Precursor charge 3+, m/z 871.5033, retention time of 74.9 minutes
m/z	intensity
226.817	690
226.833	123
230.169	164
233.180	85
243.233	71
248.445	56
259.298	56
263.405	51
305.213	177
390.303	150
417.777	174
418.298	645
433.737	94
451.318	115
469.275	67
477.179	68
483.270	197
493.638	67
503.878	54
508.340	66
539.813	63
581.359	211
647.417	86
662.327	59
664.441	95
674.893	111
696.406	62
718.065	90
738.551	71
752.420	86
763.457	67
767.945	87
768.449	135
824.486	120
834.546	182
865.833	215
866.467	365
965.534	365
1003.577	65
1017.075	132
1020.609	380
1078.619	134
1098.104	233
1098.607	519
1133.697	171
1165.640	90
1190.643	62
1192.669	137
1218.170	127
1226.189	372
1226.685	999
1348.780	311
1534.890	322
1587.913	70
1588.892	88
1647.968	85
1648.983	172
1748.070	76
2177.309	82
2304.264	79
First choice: [+304.2071]-IYGGGNVISVSQIGEGIGK[+304.2071]R, 99%
PTMs: a TMTpro tag on the N-terminus and a TMTpro tag on K19
Calculated monoisotopic mass: 2611.4943 Da
Matched intensity: 53%
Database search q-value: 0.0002
Organism: Bdellovibrio bacteriovorus
Measured neutral mass: 2611.488 Da
Order taken from the database: S11-Q12, G14-E15, G16-I17, G18-R20
Labelled peaks:
226.817	690	none
226.833	123	none
230.169	164	none
233.180	85	none
243.233	71	none
248.445	56	none
259.298	56	none
263.405	51	none
305.213	177	cleaved tag
390.303	150	a1
417.777	174	y5^2
418.298	645	b1
433.737	94	none
451.318	115	none
469.275	67	none
477.179	68	none
483.270	197	none
493.638	67	none
503.878	54	none
508.340	66	none
539.813	63	none
581.359	211	b2
647.417	86	y3-17
662.327	59	none
664.441	95	y3
674.893	111	y10^2
696.406	62	none
718.065	90	none
738.551	71	none
752.420	86	b5
763.457	67	none
767.945	87	y12^2
768.449	135	y12^2 13C
824.486	120	y13^2
834.546	182	y5
865.833	215	p-17^3
866.467	365	b6
965.534	365	b7
1003.577	65	y7-17
1017.075	132	none
1020.609	380	y7
1078.619	134	b8
1098.104	233	y19^2
1098.607	519	y19^2 13C
1133.697	171	y8
1165.640	90	b9
1190.643	62	none
1192.669	137	none
1218.170	127	none
1226.189	372	none
1226.685	999	none
1348.780	311	y10
1534.890	322	y12
1587.913	70	none
1588.892	88	none
1647.968	85	y13
1648.983	172	none
1748.070	76	none
2177.309	82	none
2304.264	79	none

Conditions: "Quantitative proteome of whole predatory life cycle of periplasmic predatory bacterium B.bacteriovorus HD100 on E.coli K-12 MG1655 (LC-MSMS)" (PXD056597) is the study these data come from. In terms of species, the sample is from Bdellovibrio bacteriovorus HD100. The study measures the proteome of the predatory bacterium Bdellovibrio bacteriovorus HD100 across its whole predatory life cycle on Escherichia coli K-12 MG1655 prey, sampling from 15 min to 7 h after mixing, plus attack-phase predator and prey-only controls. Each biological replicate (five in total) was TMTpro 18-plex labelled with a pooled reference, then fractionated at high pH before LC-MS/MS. Protease for the digest: trypsin. The instrument was Orbitrap Fusion Lumos.